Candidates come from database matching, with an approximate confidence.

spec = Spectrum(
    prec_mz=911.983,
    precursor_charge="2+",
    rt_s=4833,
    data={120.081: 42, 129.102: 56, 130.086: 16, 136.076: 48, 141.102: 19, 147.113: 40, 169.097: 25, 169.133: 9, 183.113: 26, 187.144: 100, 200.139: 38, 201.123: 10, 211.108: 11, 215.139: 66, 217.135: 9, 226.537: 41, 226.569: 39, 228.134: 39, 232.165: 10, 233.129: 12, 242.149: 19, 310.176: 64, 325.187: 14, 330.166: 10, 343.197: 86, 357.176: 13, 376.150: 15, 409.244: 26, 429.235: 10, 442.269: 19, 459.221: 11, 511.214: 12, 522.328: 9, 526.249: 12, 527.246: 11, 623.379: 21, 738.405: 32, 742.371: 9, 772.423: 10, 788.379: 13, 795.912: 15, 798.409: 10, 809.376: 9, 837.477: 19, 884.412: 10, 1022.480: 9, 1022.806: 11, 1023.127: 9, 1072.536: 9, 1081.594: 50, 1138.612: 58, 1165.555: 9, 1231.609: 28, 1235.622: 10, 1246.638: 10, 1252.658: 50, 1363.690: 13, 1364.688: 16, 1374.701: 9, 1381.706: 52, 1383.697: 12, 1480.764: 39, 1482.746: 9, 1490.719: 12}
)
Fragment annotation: 147.113 is y1+; 310.176 is y2+; 409.244 is y3+; 522.328 is y4+; 623.379 is y5+; 738.405 is y6+; 837.477 is y7+; 1081.594 is y9+; 1138.612 is y10+; 1252.658 is y11+; 1381.706 is y12+; 1480.764 is y13+; 215.139 is b2+; 343.197 is b3+; 442.269 is b4+; 742.371 is b7+; 129.102 is y1-H2O+; 130.086 is y1-NH3+; 1235.622 is y11-NH3+; 1363.690 is y12-H2O+; 795.912 is y14-H2O++; 325.187 is b3-H2O+; 187.144 is a2+; 200.139 is internal QV-CO; 228.134 is internal QV; 242.149 is internal LQ; 330.166 is internal DTI; 357.176 is internal QVE; 429.235 is internal VDTI; 459.221 is internal PFVD; 120.081 is imm(F); 136.076 is imm(Y); 1364.688 is y12-H2O+ isotope
Possible sequences:
- TLQVENGPFVDTIVYK - 99%
Mods: none
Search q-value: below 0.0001
From protein: ABC-type dipeptide transport system, periplasmic component (Ferpe_1462, H9UDD8)
Species: Fervidobacterium pennivorans
Precursor neutral mass: 1821.951 Da
Cleavage: one end was not made by the enzyme

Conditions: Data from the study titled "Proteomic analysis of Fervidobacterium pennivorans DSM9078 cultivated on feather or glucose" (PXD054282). The biological source of the sample is Fervidobacterium pennivorans DSM 9078. Proteolysis was carried out with trypsin. MS/MS acquired on Orbitrap Exploris 480.